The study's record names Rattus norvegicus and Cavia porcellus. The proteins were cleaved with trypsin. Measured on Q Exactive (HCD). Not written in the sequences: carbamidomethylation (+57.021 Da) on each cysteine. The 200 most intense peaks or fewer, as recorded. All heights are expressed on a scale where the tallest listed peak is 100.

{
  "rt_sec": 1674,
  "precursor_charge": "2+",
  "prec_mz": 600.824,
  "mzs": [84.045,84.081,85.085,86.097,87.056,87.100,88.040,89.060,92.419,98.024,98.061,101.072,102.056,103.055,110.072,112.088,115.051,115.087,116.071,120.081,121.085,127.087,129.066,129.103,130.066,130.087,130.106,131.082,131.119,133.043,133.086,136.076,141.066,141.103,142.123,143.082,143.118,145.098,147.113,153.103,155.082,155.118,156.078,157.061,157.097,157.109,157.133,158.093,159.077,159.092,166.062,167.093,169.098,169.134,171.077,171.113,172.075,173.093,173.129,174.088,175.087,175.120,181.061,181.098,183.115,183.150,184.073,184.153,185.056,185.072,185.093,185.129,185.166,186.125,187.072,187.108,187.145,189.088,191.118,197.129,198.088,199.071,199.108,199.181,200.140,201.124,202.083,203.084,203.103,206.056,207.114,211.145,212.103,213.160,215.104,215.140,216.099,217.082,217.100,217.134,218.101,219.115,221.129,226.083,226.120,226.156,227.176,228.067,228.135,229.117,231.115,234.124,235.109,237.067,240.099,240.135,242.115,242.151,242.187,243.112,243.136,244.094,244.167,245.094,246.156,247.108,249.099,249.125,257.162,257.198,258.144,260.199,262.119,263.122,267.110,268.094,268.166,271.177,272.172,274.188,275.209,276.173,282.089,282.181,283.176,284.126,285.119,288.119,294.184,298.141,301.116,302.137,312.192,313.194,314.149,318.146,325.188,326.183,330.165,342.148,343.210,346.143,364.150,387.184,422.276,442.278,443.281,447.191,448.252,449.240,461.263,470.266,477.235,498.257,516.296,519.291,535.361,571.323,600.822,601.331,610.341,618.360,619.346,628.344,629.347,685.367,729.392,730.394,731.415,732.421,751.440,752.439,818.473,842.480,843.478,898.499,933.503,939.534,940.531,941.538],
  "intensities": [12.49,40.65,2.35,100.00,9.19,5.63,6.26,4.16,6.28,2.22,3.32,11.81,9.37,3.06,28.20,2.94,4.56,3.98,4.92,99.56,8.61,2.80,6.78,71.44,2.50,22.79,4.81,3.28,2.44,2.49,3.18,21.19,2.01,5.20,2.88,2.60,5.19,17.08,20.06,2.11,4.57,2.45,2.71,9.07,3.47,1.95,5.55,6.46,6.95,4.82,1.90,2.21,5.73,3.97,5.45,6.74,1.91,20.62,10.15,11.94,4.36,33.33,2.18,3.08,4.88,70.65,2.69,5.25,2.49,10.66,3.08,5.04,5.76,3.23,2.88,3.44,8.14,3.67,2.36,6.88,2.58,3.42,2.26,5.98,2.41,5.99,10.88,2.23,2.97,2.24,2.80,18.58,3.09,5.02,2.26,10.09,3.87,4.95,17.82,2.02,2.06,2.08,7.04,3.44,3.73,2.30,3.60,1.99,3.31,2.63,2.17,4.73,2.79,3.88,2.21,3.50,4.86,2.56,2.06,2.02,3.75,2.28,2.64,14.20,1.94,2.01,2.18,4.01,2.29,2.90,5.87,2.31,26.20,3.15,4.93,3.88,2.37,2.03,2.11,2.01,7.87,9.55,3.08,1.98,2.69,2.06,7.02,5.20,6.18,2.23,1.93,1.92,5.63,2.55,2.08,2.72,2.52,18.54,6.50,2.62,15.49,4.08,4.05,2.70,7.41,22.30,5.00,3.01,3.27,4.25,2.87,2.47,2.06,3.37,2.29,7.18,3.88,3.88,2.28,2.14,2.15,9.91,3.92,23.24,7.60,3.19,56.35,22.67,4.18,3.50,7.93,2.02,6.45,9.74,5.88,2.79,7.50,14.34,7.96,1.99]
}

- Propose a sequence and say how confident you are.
  FNPITGEVPAR (99%)

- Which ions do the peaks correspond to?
  175.120 y_1; 246.156 y_2; 343.210 y_3; 442.278 y_4; 571.323 y_5; 628.344 y_6; 729.392 y_7; 842.480 y_8; 939.534 y_9; 470.266 y_9++; 262.119 b_2; 157.109 y_1-H2O; 158.093 y_1-NH3; 326.183 y_3-NH3; 461.263 y_9-H2O++; 245.094 b_2-NH3; 342.148 b_3-NH3; 234.124 a_2; 600.822 prec++; 268.166 int(VPA); 288.119 int(TGE); 294.184 int(PIT-H2O); 312.192 int(PIT); 325.188 int(NPI); 498.257 int(PITGE); 84.045 Imm-E-H2O; 86.097 Imm-L/I; 87.056 Imm-N; 102.056 Imm-E; 112.088 Imm-R-NH3; 120.081 Imm-F; 87.100 Imm-L/I isotope; 121.085 Imm-F isotope; 263.122 b_2 isotope; 313.194 int(PIT) isotope; 443.281 y_4 isotope; 629.347 y_6 isotope; 730.394 y_7 isotope; 843.478 y_8 isotope; 940.531 y_9 isotope; 941.538 y_9 2nd isotope

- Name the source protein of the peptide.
  Hemopexin (HPX, H0VDI5, Cavia porcellus), residues 209 to 219.

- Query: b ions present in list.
  b2.